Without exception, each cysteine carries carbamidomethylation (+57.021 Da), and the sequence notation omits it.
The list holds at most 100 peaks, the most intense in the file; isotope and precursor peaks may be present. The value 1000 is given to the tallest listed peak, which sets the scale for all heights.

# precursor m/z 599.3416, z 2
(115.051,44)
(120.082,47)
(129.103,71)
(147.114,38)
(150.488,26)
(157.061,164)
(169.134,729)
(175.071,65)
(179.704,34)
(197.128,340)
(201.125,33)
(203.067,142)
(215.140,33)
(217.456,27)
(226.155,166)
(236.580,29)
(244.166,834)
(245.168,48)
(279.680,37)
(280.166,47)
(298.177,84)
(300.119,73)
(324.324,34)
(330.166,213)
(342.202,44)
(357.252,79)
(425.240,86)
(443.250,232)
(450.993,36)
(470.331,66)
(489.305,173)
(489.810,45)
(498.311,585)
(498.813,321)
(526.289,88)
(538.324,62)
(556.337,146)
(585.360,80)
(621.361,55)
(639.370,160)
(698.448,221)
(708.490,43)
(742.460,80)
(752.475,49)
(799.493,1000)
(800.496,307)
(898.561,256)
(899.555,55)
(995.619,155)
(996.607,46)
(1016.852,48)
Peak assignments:
147.114 y1
244.166 y2
357.252 y3
470.331 y4
585.360 y5
698.448 y6
799.493 y7
898.561 y8
995.619 y9
498.311 y9++
203.067 b2
300.119 b3
129.103 y1-H2O
226.155 y2-H2O
489.305 y9-H2O++
175.071 a2
169.134 int PV-CO
197.128 int PV
201.125 int VT
215.140 int TL
280.166 int PVT-H2O
298.177 int PVT
330.166 int TLN[+0.9840]
342.202 int LN[+0.9840]L
443.250 int TLN[+0.9840]L
526.289 int PVTLN[+0.9840]
639.370 int PVTLN[+0.9840]L
245.168 y2 isotope
489.810 y9-H2O++ isotope
498.813 y9++ isotope
800.496 y7 isotope
Sequence: SDPVTLN[+0.9840]LLPK (confident)
Explained intensity: 85%

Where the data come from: The analysed material came from Homo sapiens. Proteins were proteolysed with trypsin. Fragmented by HCD.